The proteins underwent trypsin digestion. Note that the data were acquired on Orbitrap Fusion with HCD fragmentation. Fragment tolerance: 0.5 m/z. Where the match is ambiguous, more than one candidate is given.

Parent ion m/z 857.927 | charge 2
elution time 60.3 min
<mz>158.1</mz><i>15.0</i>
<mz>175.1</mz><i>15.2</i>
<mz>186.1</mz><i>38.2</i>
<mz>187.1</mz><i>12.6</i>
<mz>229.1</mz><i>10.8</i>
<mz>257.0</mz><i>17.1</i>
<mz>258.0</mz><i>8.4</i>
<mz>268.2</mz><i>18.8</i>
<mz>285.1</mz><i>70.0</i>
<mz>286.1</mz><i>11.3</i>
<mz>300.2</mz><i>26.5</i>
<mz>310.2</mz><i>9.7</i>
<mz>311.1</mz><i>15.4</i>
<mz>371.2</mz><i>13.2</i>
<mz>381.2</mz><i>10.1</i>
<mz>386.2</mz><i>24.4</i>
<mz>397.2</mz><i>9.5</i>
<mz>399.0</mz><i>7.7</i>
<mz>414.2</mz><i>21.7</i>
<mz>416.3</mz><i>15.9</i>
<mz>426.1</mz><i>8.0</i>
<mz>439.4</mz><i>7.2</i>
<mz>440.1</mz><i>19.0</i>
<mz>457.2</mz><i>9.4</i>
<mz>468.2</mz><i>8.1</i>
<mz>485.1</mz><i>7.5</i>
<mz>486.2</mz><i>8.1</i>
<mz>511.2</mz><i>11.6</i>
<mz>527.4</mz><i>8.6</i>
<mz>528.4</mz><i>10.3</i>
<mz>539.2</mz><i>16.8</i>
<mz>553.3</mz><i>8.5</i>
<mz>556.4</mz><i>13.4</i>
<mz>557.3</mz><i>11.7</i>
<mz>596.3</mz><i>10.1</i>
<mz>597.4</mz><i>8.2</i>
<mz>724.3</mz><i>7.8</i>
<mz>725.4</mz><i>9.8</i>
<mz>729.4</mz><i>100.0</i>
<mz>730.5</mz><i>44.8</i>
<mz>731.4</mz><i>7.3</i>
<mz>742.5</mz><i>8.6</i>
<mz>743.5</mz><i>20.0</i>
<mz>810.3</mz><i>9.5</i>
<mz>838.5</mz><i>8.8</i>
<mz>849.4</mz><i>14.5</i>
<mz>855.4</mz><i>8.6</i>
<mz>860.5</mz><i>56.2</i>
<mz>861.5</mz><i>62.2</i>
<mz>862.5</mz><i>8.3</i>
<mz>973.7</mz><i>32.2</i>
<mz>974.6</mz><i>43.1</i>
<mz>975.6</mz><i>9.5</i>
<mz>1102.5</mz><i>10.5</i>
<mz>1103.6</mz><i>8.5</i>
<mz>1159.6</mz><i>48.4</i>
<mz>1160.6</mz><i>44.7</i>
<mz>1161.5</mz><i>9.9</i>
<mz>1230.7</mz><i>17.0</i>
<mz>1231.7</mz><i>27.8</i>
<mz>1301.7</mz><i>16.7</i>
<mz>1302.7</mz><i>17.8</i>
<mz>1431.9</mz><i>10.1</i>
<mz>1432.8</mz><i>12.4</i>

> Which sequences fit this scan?
1. NAVEAAGEIMPSEGLAR: 0.99

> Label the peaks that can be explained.
y1 +R (175.1); y4 +GLA (416.3); y7 +PSE (729.4); y8 +M (860.5); y9 +I (973.7); y10 +E (1102.5); y11 +G (1159.6); y12 +A (1230.7); y13 +A (1301.7); b2 +NA (186.1); b3 +V (285.1); b4 +E (414.2); b5 +A (485.1); b6 +A (556.4); b8 +GE (742.5); b9 +I (855.4); y2-NH3 (229.1); y5-H2O (527.4); b3-NH3 (268.2); b4-NH3 (397.2); b5-NH3 (468.2); b6-NH3 (539.2); b7-NH3 (596.3); b8-H2O (724.3); b8-NH3 (725.4); b9-NH3 (838.5); a4 (386.2); a5 (457.2); a2 or y1-NH3 (158.1); a6 or y5-NH3 (528.4); y7 iso1 (730.5); y10 iso1 (1103.6); y11 iso1 (1160.6)

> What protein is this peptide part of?
Ribonuclease T2 (KEC54_04595, A0AAX3WK43), residues 99 to 115; it is shared, with other genes numbering 1.